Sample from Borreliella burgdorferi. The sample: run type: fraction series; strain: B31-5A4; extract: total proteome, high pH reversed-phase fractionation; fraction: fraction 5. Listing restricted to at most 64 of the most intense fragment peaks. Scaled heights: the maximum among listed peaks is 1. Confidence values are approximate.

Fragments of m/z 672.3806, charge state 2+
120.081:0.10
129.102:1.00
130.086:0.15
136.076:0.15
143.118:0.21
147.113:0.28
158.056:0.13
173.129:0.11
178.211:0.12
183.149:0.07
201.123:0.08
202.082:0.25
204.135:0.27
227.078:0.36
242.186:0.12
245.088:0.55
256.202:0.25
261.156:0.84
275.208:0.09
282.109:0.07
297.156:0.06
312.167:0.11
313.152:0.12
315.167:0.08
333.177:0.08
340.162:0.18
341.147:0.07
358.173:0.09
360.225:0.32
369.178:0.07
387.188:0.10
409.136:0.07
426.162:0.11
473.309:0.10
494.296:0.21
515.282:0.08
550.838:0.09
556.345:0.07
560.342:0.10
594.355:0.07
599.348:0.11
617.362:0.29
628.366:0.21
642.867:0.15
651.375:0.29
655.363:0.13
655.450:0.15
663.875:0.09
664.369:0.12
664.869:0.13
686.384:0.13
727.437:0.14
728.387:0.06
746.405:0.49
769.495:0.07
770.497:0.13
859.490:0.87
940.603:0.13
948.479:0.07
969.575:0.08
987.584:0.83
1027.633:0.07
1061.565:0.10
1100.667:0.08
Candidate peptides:
1. [Acetyl]-NSIKLEGSLVGGK, 99%
PTMs: acetylation on the N-terminus
Precursor error: +0.8 ppm
Explained intensity: 53%
Precursor neutral mass: 1342.747 Da
Fragment ions:
m/z 147.11: y1
m/z 204.14: y2
m/z 261.16: y3
m/z 360.23: y4
m/z 473.31: y5
m/z 560.34: y6
m/z 617.36: y7
m/z 746.41: y8
m/z 859.49: y9
m/z 987.58: y10
m/z 494.30: y10²⁺
m/z 1100.67: y11
m/z 550.84: y11²⁺
m/z 594.36: y12²⁺
m/z 129.10: y1-H2O
m/z 130.09: y1-NH3
m/z 969.58: y10-H2O
m/z 173.13: int. SI-CO
m/z 201.12: int. SI
m/z 242.19: int. IK
m/z 387.19: int. LEGS